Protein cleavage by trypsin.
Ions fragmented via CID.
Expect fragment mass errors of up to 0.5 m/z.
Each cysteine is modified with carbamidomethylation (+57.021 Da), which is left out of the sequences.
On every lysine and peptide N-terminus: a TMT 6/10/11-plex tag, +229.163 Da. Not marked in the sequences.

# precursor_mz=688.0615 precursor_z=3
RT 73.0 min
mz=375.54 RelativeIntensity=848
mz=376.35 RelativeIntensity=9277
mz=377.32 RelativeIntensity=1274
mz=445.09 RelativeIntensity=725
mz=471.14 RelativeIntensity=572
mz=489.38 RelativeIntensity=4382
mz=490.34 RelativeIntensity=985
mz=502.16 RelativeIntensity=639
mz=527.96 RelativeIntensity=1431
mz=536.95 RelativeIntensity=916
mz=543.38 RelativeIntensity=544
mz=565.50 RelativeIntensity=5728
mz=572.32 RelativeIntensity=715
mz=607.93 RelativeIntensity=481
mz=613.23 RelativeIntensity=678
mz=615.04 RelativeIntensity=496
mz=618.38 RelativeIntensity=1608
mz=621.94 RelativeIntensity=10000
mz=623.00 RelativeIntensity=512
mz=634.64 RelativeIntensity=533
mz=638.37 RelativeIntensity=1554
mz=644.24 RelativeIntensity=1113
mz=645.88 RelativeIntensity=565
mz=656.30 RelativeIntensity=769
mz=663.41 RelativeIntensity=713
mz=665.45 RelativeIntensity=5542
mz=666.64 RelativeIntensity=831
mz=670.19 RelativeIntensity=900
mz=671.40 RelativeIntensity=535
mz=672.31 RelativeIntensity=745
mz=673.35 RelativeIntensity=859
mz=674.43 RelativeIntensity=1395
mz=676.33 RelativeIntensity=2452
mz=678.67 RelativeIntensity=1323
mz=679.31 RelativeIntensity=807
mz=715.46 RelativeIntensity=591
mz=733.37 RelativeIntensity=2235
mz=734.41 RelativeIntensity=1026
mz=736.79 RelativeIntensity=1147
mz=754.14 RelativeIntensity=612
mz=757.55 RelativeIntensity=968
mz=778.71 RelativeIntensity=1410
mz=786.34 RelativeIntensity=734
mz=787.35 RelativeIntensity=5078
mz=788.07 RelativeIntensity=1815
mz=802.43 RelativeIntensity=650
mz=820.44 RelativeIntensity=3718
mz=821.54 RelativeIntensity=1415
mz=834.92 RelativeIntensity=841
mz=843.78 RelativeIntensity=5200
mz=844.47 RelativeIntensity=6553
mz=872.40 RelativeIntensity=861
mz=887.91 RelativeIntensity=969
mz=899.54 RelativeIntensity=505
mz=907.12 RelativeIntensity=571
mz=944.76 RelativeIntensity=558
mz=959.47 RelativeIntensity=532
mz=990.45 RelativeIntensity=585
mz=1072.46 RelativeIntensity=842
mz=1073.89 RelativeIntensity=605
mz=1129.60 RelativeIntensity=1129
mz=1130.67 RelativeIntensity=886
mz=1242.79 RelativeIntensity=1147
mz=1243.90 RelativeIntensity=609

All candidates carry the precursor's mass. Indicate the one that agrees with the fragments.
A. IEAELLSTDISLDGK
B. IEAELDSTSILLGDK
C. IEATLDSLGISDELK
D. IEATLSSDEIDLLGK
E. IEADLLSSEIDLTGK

IEATLDSLGISDELK, labeled C. Counting the matched b and y ions gives 3 for A, 4 for B, 14 for C, 6 for D and 3 for E.

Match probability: 99%
Peak annotations: 621.94: b10++ | 376.35: y1 | 565.50: b9++ | 665.45: b11++ | 843.78: b14++ | 787.35: b13++ | 489.38: y2 | 820.44: y5 | 733.37: y4 | 618.38: y3 | 527.96: b8-H2O++ | 821.54: y5 M+1 | 377.32: y1 M+1 | 1242.79: b10 | 1129.60: b9 | 644.24: b4 or y10-H2O++ | 734.41: y4 M+1 | 490.34: y2 M+1 | 757.55: b5 | 536.95: b8++ | 1130.67: b9 M+1 | 872.40: b6 | 1072.46: b8 | 834.92: b14-H2O++ | 802.43: y5-H2O | 1243.90: b10 M+1 | 715.46: y4-H2O | 990.45: y7 | 959.47: b7